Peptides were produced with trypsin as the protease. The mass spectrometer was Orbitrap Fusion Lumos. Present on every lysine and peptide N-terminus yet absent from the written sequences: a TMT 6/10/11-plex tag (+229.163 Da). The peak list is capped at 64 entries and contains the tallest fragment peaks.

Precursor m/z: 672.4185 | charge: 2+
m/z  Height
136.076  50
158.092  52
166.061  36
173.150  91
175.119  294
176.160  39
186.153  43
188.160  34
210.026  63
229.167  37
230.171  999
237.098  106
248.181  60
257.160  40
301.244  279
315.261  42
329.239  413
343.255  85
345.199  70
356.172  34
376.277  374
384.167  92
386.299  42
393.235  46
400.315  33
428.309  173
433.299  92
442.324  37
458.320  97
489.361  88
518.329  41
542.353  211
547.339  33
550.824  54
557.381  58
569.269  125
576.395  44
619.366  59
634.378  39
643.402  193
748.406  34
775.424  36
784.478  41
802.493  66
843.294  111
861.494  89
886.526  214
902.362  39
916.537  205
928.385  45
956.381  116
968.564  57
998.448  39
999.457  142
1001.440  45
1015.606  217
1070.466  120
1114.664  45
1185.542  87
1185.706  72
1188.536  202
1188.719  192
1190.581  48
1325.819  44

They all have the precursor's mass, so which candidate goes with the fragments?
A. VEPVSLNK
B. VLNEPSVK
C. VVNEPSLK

Option: C; peptide: VVNEPSLK. b and y ions matched: 4 for A, 5 for B and 10 for C.

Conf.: 99%
Ions assigned: intact tag (230.171) | a1 (301.244) | b1 (329.239) | y1 (376.277) | y5-NH3²⁺ (393.235) | a2 (400.315) | b2 (428.309) | y2 (489.361) | b3 (542.353) | y3 (576.395) | y5-H2O (784.478) | y5 (802.493) | y6 (916.537) | b7 (968.564) | y7 (1015.606)